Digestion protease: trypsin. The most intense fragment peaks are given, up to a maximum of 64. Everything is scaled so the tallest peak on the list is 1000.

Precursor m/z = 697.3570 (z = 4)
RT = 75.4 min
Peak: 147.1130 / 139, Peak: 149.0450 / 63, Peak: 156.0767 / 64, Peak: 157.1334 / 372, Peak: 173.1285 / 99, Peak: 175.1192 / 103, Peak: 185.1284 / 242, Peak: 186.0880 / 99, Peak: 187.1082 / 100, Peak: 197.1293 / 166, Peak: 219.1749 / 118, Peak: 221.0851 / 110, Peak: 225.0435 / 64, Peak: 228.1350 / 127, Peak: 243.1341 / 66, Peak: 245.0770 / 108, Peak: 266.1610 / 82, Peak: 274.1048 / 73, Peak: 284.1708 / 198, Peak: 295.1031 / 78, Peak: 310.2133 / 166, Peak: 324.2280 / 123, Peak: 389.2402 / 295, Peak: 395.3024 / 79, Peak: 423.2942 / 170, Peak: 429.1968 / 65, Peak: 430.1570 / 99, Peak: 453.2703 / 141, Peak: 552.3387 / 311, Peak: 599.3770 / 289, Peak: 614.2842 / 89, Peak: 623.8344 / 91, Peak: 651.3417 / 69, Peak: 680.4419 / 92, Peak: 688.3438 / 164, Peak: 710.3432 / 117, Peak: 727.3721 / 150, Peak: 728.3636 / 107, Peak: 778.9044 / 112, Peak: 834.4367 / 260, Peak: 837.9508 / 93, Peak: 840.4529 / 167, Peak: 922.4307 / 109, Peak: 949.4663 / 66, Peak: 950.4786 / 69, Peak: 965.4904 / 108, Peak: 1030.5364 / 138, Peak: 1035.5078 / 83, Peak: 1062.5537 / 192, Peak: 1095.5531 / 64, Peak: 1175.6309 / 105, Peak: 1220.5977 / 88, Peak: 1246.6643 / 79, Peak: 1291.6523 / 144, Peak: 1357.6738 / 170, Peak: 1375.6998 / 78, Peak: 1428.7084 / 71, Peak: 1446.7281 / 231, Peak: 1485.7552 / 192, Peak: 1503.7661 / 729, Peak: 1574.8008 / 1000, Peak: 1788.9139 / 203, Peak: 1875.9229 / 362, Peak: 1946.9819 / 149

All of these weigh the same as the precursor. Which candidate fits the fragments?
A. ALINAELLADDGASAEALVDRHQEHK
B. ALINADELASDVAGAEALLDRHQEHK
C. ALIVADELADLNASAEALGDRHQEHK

Chosen: B (ALINADELASDVAGAEALLDRHQEHK).

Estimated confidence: near certain, 99%
Ions assigned: 147.11 is y1, 157.13 is a2, 185.13 is b2, 186.09 is int. NA, 228.14 is int. IN, 243.13 is int. EL, 245.08 is int. DE, 266.16 is y2-H2O, 274.10 is int. ASD, 284.17 is y2, 429.20 is int. ADEL, 430.16 is int. NADE, 623.83 is y10++, 688.34 is y11++, 710.34 is b7-NH3, 727.37 is b7, 778.90 is y14-H2O++, 834.44 is y6, 840.45 is b8, 949.47 is y7, 965.49 is y18-NH3++, 1030.54 is y19++, 1062.55 is y8, 1095.55 is b11-H2O, 1175.63 is y9, 1246.66 is y10, 1357.67 is y11-H2O, 1375.70 is y11, 1428.71 is y12-H2O, 1446.73 is y12, 1485.76 is y13-H2O, 1503.77 is y13, 1574.80 is y14, 1788.91 is y16, 1875.92 is y17, 1946.98 is y18